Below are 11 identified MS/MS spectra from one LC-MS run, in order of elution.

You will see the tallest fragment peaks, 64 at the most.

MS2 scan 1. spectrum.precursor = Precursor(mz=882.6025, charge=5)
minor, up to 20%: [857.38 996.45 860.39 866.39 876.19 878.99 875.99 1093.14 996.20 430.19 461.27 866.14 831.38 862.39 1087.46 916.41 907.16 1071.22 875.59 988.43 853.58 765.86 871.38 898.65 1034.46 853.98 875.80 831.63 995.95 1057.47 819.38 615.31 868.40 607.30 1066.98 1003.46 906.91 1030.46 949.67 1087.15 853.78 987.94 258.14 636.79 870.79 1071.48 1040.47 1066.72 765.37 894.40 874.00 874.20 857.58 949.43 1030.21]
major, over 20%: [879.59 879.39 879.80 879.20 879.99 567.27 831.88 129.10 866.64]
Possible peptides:
* KGEDGKGNGEDGKEKGEDEKEEEDRKETGDGKENEDGKEK - highly likely, 90%
PTMs: none
Species: Homo sapiens
Observed mass: 4407.976 Da
Assigned peaks:
mz,ion
129.10,y1-H2O
258.14,y2-H2O
430.19,b4
461.27,y4
567.27,y10 2+
607.30,y16 3+
615.31,b6
636.79,b13 2+
765.37,b15 2+
819.38,y7
860.39,y22 3+
878.99,prec-H2O 5+
879.20,prec-NH3 5+
879.39,prec-NH3 5+ isotope
879.59,prec-NH3 5+ 2nd isotope
879.80,prec-NH3 5+ 3rd isotope
906.91,b18-H2O 2+
1003.46,y26 3+
1087.46,b11

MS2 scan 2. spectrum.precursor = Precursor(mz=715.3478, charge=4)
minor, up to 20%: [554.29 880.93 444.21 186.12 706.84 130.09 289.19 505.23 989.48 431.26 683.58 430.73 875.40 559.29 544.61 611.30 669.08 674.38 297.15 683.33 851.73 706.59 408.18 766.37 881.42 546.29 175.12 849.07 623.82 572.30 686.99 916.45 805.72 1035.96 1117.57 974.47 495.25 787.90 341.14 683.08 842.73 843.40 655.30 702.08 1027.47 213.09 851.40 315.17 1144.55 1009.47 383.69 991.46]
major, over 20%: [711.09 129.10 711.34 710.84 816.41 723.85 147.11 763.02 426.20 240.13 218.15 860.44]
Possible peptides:
* EGKEKPDQDAEGKAEEKEGEKDAAAAK - almost certain, 99%
PTMs: none
Species: Homo sapiens
Observed mass: 2857.362 Da
Assigned peaks:
mz,ion
129.10,y1-H2O
130.09,y1-NH3
147.11,y1
186.12,int GK
213.09,int PD
218.15,y2
289.19,y3
297.15,b3-H2O
315.17,b3
341.14,int PDQ
383.69,b7-H2O 2+
426.20,b4-H2O
430.73,y9 2+
431.26,y5
444.21,b4
495.25,y10 2+
505.23,b9-H2O 2+
544.61,y16 3+
546.29,y6
554.29,b5-H2O
559.29,y11 2+
572.30,b5
611.30,y18 3+
623.82,y12 2+
674.38,y7
683.08,y26 4+
683.33,y26 4+ isotope
683.58,y26 4+ 2nd isotope
706.84,b13 2+
710.84,prec-H2O 4+
711.09,prec-NH3 4+
711.34,prec-NH3 4+ isotope
723.85,y14 2+
763.02,y22 3+
766.37,b7-H2O
787.90,y15 2+
805.72,y23 3+
816.41,y16 2+
860.44,y9
880.93,y17 2+
916.45,y18 2+
989.48,y10
1117.57,y11

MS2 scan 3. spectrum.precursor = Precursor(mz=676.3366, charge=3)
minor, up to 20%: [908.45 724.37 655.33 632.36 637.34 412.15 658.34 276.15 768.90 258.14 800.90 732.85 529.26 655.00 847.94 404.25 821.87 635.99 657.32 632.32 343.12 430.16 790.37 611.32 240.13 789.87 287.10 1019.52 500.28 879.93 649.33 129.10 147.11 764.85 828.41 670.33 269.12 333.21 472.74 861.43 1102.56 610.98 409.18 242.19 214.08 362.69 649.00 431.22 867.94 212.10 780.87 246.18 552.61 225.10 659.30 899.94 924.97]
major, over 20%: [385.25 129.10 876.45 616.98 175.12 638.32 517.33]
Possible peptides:
* GGPGGTPRPIEM[+15.9949]HSHDPLR - almost certain, 99%
PTMs: oxidation on M12
Species: Homo sapiens
Observed mass: 2025.988 Da
Assigned peaks:
mz,ion
175.12,y1
212.10,b3
269.12,b4
362.69,y6 2+
385.25,y3
409.18,b6-H2O
431.22,y7 2+
500.28,y4
637.34,y5
638.32,y17 3+
655.00,prec-CH4SO 3+
655.33,prec-CH4SO 3+ isotope
670.33,prec-H2O 3+
724.37,y6
768.90,y13-CH4SO 2+
800.90,y13 2+
821.87,b16 2+
847.94,y15-CH4SO 2+
861.43,y7
876.45,y16-CH4SO 2+
879.93,y15 2+
899.94,y16-NH3 2+
908.45,y16 2+
1019.52,b11
1102.56,b12-CH4SO

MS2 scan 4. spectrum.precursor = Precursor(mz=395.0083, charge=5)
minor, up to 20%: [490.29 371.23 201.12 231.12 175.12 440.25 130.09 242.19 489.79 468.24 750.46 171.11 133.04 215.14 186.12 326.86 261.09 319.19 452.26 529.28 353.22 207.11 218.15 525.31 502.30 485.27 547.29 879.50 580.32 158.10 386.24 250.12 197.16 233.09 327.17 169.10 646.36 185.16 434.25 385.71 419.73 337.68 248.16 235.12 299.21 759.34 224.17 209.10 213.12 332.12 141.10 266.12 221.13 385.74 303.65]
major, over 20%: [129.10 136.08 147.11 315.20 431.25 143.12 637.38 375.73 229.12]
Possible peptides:
* KLENC[+57.0215]NYAVELGKHPAK - almost certain, 99%
PTMs: carbamidomethylation on C5
Species: Homo sapiens
Observed mass: 1970.005 Da
Assigned peaks:
mz,ion
129.10,y1-H2O
130.09,y1-NH3
133.04,Imm-C(cam)
136.08,Imm-Y
141.10,int PA-CO
143.12,int AV-CO
147.11,y1
158.10,y3 2+
169.10,int PA
171.11,int AV
186.12,int GK
201.12,y2-NH3
218.15,y2
224.17,b2-H2O
229.12,int VE
235.12,int HP
242.19,b2
299.21,int LGK
315.20,y3
319.19,y6 2+
326.86,y9 3+
353.22,b3-H2O
371.23,b3
375.73,y7 2+
431.25,y8-H2O 2+
434.25,y4-H2O
440.25,y8 2+
452.26,y4
468.24,b4-NH3
485.27,b4
489.79,y9 2+
490.29,y9 2+ isotope
525.31,y10 2+
637.38,y6
750.46,y7
759.34,b6
879.50,y8

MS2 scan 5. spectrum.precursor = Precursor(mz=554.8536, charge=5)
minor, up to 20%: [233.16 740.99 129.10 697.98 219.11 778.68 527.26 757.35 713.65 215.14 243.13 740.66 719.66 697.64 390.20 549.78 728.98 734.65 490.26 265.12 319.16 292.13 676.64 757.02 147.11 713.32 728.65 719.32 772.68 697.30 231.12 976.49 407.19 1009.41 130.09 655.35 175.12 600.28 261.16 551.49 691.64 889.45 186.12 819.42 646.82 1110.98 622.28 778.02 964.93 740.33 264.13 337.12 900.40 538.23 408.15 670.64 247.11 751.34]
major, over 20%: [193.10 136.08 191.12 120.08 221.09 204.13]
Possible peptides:
* GYAFIEYEHERDM[+15.9949]HSAYKHADGK - almost certain, 99%
PTMs: oxidation on M13
Species: Homo sapiens
Observed mass: 2769.232 Da
Assigned peaks:
mz,ion
120.08,Imm-F
129.10,y1-H2O
130.09,y1-NH3
136.08,Imm-Y
147.11,y1
186.12,y2-H2O
191.12,int AF-CO
193.10,a2
204.13,y2
215.14,int IE-CO
219.11,int AF
221.09,b2
233.16,int FI-CO
243.13,int IE
261.16,int FI
264.13,y5 2+
292.13,b3
319.16,y3
390.20,y4
527.26,y5
538.23,int HERD
622.28,y11-NH3 2+
655.35,y6
697.30,y17 3+
697.64,y17 3+ isotope
697.98,y17 3+ 2nd isotope
740.33,y18 3+
757.35,y13-H2O 2+
778.02,y19 3+
889.45,y8
976.49,y9

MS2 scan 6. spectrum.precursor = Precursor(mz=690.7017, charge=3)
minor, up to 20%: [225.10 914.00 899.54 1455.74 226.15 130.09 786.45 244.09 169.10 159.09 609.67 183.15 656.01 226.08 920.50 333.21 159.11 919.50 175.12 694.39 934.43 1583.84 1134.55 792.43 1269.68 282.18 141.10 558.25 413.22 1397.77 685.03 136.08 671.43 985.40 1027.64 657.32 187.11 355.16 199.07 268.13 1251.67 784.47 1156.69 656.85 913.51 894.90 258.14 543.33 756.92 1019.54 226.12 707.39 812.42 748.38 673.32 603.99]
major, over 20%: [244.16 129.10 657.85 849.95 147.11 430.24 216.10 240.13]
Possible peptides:
* NEKGEVEQEKLDKIWPK - almost certain, 99%
PTMs: none
Species: Homo sapiens
Observed mass: 2069.083 Da
Assigned peaks:
mz,ion
129.10,y1-H2O
130.09,y1-NH3
147.11,y1
159.09,Imm-W
216.10,a2
226.08,b2-H2O
226.15,y2-H2O
240.13,int EK-H2O
244.09,b2
244.16,y2
258.14,int EK
355.16,b3-NH3
413.22,y3-NH3
430.24,y3
543.33,y4
558.25,b5
609.67,y15 3+
657.32,b6
671.43,y5
685.03,prec-NH3 3+
707.39,y11 2+
756.92,y12 2+
786.45,y6
812.42,b14-NH3 2+
849.95,y14 2+
899.54,y7
914.00,y15 2+
1027.64,y8
1156.69,y9

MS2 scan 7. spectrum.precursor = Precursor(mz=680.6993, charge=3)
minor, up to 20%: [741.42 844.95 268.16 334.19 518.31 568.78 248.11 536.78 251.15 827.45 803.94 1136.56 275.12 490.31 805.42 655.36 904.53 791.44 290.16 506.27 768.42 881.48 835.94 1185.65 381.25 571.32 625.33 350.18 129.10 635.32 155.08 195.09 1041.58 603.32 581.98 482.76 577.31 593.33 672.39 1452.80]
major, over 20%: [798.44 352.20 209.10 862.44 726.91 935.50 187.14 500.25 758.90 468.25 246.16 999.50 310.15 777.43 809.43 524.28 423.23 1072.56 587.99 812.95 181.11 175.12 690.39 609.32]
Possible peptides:
* TLHATPGILHHGGILM[+15.9949]EAR - almost certain, 99%
PTMs: oxidation on M16
Species: Homo sapiens
Observed mass: 2039.076 Da
Assigned peaks:
mz,ion
155.08,int PG
175.12,y1
181.11,int HA-CO
187.14,a2
195.09,int HG
209.10,int HA
246.16,y2
251.15,int LH
268.16,int PGI
275.12,int HH
310.15,int HAT
334.19,b3-H2O
352.20,b3
381.25,int PGIL
423.23,b4
468.25,y9-CH4SO 2+
500.25,y9 2+
506.27,b5-H2O
518.31,int PGILH
524.28,b5
536.78,y10-CH4SO 2+
568.78,y10 2+
571.32,y5-CH4SO
593.33,y11-CH4SO 2+
609.32,y17 3+
625.33,y11 2+
635.32,y5
655.36,int PGILHH
726.91,y14-CH4SO 2+
741.42,y7-CH4SO
758.90,y14 2+
777.43,y15-CH4SO 2+
791.44,b8
798.44,y8-CH4SO
805.42,y7
809.43,y15 2+
812.95,y16-CH4SO 2+
835.94,y16-H2O 2+
844.95,y16 2+
862.44,y8
904.53,b9
935.50,y9-CH4SO
999.50,y9
1041.58,b10
1072.56,y10-CH4SO
1136.56,y10
1185.65,y11-CH4SO
1452.80,y14-CH4SO

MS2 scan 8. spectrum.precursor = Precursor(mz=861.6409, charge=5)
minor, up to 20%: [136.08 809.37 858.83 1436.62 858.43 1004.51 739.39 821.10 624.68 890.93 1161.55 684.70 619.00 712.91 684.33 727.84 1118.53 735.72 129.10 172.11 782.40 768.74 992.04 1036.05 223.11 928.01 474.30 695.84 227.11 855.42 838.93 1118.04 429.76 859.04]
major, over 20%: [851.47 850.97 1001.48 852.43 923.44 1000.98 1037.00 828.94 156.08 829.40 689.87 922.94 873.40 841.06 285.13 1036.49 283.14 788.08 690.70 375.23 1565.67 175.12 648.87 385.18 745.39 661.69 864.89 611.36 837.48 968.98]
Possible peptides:
* VIDRLSRDELVKFEPGQSYAGVVQYSHSQM[+15.9949]QEHVSLR - highly likely, 90%
PTMs: oxidation on M30
Species: Homo sapiens
Observed mass: 4303.168 Da
Assigned peaks:
mz,ion
136.08,Imm-Y
175.12,y1
283.14,int PGQ
375.23,y3
474.30,y4
611.36,y5
619.00,b16 3+
648.87,b11 2+
661.69,b17 3+
684.33,y11 2+
690.70,b18 3+
695.84,y12-CH4SO 2+
712.91,b12 2+
727.84,y12 2+
768.74,b20 3+
809.37,y13 2+
850.97,b14 2+
851.47,b14 2+ isotope
864.89,y14-NH3 2+
873.40,y14 2+
890.93,y15-CH4SO 2+
922.94,y15 2+
923.44,y15 2+ isotope
928.01,b16 2+
968.98,y17-CH4SO 2+
1000.98,y17 2+
1001.48,y17 2+ isotope
1004.51,y18-CH4SO 2+
1036.49,y18 2+
1037.00,y18 2+ isotope
1118.04,y19 2+
1161.55,y20 2+

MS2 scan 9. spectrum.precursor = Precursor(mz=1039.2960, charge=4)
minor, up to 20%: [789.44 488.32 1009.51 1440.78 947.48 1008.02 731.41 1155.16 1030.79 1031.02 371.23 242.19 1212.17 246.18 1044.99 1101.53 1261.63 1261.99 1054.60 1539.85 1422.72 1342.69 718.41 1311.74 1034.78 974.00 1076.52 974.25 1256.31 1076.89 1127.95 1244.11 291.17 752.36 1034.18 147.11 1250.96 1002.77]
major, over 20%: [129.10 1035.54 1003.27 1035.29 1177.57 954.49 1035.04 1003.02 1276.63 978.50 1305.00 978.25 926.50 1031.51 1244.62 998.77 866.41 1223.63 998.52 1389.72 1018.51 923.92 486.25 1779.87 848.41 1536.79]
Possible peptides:
* KLEDEC[+57.0215]SELKRDIDDLELTLAKVEKEKHATENKVK - almost certain, 99%
PTMs: carbamidomethylation on C6
Species: Homo sapiens
Observed mass: 4153.155 Da
Assigned peaks:
mz,ion
129.10,y1-H2O
147.11,y1
242.19,b2
246.18,y2
371.23,b3
486.25,b4
488.32,y4
718.41,y6
752.36,b12 2+
789.44,y7
866.41,b14 2+
923.92,b15 2+
926.50,y8
1034.18,b26 3+
1034.78,prec-H2O 4+
1035.04,prec-NH3 4+
1035.29,prec-NH3 4+ isotope
1035.54,prec-NH3 4+ 2nd isotope
1044.99,b17 2+
1054.60,y9
1076.89,b27 3+
1101.53,b18 2+
1212.17,y21 2+
1244.11,b21 2+
1244.62,b21 2+ isotope
1261.99,y32 3+
1305.00,y33 3+
1311.74,y11
1342.69,y34 3+
1440.78,y12
1539.85,y13

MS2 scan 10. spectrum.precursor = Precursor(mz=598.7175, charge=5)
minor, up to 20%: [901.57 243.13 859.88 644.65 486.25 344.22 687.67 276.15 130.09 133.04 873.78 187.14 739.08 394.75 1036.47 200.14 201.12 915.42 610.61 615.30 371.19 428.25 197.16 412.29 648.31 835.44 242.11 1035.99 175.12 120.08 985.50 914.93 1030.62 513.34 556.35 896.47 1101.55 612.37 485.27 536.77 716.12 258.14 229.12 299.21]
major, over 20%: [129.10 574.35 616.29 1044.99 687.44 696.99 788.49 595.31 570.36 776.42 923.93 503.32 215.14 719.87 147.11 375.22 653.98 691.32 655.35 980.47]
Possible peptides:
* KLEDEC[+57.0215]SELKRDIDDLELTLAKVEK - almost certain, 99%
PTMs: carbamidomethylation on C6
Species: Homo sapiens
Observed mass: 2988.551 Da
Assigned peaks:
mz,ion
129.10,y1-H2O
130.09,y1-NH3
133.04,Imm-C(cam)
147.11,y1
187.14,int LT-CO
200.14,int AK
201.12,int DI-CO
215.14,int LT
229.12,int DI
243.13,int LE
258.14,y2-H2O
276.15,y2
299.21,int AKV
344.22,y6 2+
375.22,y3
394.75,y7 2+
412.29,int LAKV
428.25,int AKVE
486.25,b4
503.32,y4
556.35,y5-H2O
574.35,y5
595.31,prec-NH3 5+
615.30,b5
616.29,b15 3+
653.98,b16 3+
687.44,y6
696.99,b17 3+
739.08,y19 3+
788.49,y7
835.44,y21 3+
873.78,y22 3+
901.57,y8
914.93,b15-H2O 2+
915.42,b15-NH3 2+
923.93,b15 2+
980.47,b16 2+
1030.62,y9
1035.99,b17-H2O 2+
1036.47,b17-NH3 2+
1044.99,b17 2+

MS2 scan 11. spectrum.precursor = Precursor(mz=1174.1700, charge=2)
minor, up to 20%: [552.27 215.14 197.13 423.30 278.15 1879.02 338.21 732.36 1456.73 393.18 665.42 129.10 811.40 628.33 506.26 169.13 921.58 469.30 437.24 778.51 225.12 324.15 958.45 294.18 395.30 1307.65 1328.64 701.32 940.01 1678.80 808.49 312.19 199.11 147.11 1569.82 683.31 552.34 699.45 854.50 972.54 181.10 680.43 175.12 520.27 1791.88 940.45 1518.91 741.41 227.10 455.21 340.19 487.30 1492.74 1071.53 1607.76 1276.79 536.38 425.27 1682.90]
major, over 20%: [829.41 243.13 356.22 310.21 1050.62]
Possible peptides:
* ELLLPVLIKEQLEPPEIDMK - almost certain, 99%
PTMs: none
Species: Homo sapiens
Observed mass: 2346.325 Da
Assigned peaks:
mz,ion
129.10,y1-H2O
147.11,y1
169.13,int PV-CO
197.13,int PV
199.11,int EP-CO
215.14,a2
225.12,b2-H2O
227.10,int EP
243.13,b2
278.15,y2
310.21,int LPV
324.15,int EPP
338.21,b3-H2O
340.19,int LEP
356.22,b3
393.18,y3
423.30,int LLPV
437.24,int LEPP
455.21,int PEID
469.30,b4
506.26,y4
552.27,int PPEID
665.42,b6
680.43,int PVLIKE
683.31,int PPEIDM
732.36,y6
778.51,b7
808.49,b14 2+
811.40,y7-H2O
829.41,y7
940.01,y16 2+
940.45,y8-H2O
958.45,y8
1071.53,y9
1276.79,b11
1328.64,y11
1456.73,y12
1518.91,b13
1569.82,y13
1682.90,y14
1879.02,y16

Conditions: The sample derives from Homo sapiens. The enzyme used for digestion was trypsin. Spectra were acquired by HCD fragmentation.